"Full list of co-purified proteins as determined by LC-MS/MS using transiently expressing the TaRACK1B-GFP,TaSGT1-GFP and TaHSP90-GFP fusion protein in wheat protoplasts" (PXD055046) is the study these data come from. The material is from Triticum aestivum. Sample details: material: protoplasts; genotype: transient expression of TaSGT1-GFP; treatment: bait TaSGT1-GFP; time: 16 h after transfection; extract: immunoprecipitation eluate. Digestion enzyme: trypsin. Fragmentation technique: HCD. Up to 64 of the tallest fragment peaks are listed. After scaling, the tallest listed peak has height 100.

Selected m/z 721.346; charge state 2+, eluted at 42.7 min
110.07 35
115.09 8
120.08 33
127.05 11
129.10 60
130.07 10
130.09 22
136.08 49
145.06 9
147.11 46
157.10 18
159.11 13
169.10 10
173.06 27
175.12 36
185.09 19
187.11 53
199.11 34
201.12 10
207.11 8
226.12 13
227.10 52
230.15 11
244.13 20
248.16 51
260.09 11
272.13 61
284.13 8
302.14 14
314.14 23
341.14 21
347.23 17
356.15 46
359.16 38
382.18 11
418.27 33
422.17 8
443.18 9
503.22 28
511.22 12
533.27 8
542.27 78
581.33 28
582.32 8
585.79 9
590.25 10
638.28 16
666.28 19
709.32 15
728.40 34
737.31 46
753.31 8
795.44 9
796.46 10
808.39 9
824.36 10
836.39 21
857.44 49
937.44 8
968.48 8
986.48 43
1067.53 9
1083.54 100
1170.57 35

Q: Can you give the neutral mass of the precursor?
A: Applying (m/z − 1.00728) × 2 yields 1440.677 Da.

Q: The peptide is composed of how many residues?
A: Number of residues: 13.

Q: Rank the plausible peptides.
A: GDVSPEEFYAVTK
Conf.: confident, 99%

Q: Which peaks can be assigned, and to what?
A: 147.11 (y1); 248.16 (y2); 347.23 (y3); 418.27 (y4); 581.33 (y5); 728.40 (y6); 857.44 (y7); 986.48 (y8); 1083.54 (y9); 542.27 (y9^2); 1170.57 (y10); 585.79 (y10^2); 173.06 (b2); 272.13 (b3); 359.16 (b4); 129.10 (y1-H2O); 130.09 (y1-NH3); 230.15 (y2-H2O); 968.48 (y8-H2O); 533.27 (y9-H2O^2); 341.14 (b4-H2O); 145.06 (a2); 244.13 (a3); 157.10 (internal SP-CO); 159.11 (internal VS-CO); 169.10 (internal VS-H2O); 185.09 (internal SP); 187.11 (internal VS); 199.11 (internal PE-CO); 201.12 (internal VT); 227.10 (internal PE); 284.13 (internal DVS-H2O); 302.14 (internal DVS); 314.14 (internal SPE); 356.15 (internal PEE); 382.18 (internal FYA); 443.18 (internal SPEE); 503.22 (internal PEEF); 511.22 (internal EFYA); 666.28 (internal PEEFY); 737.31 (internal PEEFYA); 120.08 (imm. F); 136.08 (imm. Y)

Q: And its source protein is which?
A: Uncharacterized protein (CFC21_011391, A0A9R1IVZ0), residues 272 to 284; number of other genes with the same peptide: 2.

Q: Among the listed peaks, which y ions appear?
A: y1, y2, y3, y4, y5, y6, y7, y8, y9 and y10.